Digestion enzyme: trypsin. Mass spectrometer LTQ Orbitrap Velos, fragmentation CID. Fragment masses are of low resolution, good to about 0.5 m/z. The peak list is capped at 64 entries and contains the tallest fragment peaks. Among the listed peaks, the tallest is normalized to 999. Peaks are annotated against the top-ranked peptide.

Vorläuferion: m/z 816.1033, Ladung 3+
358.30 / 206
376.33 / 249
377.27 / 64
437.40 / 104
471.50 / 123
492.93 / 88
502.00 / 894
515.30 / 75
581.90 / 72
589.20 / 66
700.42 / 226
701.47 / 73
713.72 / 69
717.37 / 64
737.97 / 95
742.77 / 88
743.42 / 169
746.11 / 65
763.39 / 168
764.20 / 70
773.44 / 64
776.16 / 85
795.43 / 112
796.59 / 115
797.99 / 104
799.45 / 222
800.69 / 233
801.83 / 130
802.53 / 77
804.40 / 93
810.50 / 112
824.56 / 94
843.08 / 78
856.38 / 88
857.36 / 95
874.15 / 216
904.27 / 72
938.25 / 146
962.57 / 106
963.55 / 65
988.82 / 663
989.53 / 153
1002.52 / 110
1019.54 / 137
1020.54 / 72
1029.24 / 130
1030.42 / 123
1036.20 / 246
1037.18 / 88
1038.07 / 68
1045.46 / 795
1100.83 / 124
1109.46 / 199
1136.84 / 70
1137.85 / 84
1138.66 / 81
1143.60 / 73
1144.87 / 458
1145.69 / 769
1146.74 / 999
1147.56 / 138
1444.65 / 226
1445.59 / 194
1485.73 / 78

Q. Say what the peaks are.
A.
358.30: b1 or y1-H2O
376.33: y1
377.27: y1 M+1
437.40: y4++
502.00: y5++
515.30: y2-NH3
700.42: b4
701.47: b4 M+1
742.77: y9++
799.45: b5
824.56: y10++
856.38: y4-NH3
874.15: y11++
938.25: y12++
962.57: b6
963.55: b6 M+1
988.82: y13++
1002.52: y5
1019.54: b7
1020.54: b7 M+1
1036.20: b14++ or y14-H2O++
1045.46: y14++
1444.65: b10
1445.59: b10 M+1

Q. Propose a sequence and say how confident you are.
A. [TMT6plex]-QITQVYGFYDEC[Nethylmaleimide]LRK[TMT6plex]
Reliability: near certain, 99%

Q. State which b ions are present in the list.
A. b4, b5, b6, b7 and b10.

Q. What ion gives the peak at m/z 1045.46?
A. m/z 1045.46 corresponds to y14++, i.e. the last 14 residues (ITQVYGFYDECLRK), charge 2+.

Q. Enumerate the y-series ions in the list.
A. y1, y4, y5, y9, y10, y11, y12, y13 and y14.